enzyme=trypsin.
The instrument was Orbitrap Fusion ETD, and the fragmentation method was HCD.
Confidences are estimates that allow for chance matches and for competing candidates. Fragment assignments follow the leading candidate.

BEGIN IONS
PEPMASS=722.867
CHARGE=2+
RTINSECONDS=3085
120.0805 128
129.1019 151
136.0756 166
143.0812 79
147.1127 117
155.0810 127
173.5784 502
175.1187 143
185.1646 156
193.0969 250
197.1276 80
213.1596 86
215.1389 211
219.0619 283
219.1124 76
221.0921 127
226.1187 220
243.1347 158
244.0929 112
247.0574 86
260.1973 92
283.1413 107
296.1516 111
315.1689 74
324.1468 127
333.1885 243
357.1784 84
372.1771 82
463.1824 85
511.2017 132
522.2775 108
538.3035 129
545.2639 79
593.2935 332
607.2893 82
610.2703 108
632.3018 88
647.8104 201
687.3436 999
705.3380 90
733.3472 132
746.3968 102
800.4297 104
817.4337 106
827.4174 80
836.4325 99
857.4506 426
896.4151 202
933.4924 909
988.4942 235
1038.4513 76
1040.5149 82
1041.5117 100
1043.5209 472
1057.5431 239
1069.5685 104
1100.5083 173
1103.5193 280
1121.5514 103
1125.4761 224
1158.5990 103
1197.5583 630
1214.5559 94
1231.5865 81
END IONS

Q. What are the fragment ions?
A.
  147.1127 y1 +K
  511.2017 y4 +QSC[Methylthio]
  610.2703 y5 +V
  836.4325 y7 +LL
  933.4924 y8 +P
  1158.5990 y10 +PQ
  687.3436 y13^2 +SAG
  129.1019 y1-H2O
  705.3380 y6-H2O
  1043.5209 y9-H2O
  522.2775 y9-H2O^2
  226.1187 int(AGP)
  283.1413 int(GPQ)
  315.1689 int(VQS)

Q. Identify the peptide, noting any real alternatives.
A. ASAGPQPLLVQSC[Methylthio]K (prob. 90%)
Further peaks fit a co-eluting peptide: VLQDMGLPTGAEGR [z=2] - y1 175.1187, b2 213.1596, y8 800.4297, y9 857.4506, y10 988.4942, y11 1103.5193